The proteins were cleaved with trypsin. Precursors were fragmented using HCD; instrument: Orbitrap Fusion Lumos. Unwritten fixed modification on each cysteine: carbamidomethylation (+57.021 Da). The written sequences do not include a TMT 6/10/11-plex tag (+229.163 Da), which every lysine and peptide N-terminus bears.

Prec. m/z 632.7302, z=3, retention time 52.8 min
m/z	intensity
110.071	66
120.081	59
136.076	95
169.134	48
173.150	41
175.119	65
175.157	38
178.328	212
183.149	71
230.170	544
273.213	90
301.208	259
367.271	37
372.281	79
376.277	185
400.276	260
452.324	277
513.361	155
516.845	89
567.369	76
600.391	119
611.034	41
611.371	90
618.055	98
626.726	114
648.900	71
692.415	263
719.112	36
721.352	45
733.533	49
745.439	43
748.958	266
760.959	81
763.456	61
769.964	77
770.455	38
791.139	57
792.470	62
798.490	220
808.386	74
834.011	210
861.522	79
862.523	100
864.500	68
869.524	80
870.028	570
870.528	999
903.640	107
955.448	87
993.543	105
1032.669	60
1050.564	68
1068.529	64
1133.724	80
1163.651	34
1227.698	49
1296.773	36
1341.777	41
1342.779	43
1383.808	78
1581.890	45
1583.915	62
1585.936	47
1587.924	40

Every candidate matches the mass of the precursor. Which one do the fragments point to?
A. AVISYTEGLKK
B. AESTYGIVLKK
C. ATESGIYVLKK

Answer A: AVISYTEGLKK. The number of matched b and y ions is 22 for A, 8 for B and 8 for C.

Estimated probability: 0.99
Matched peaks: 376.28: y1, 733.53: y2, 367.27: y2++, 903.64: y4, 452.32: y4++, 516.85: y5++, 1133.72: y6, 567.37: y6++, 648.90: y7++, 692.42: y8++, 748.96: y9++, 798.49: y10++, 301.21: b1, 400.28: b2, 513.36: b3, 600.39: b4, 763.46: b5, 864.50: b6, 993.54: b7, 1050.56: b8, 1163.65: b9, 760.96: b10++, 745.44: b5-H2O, 273.21: a1, 372.28: a2, 626.73: parent-H2O+++, 136.08: immonium Y, 230.17: intact tag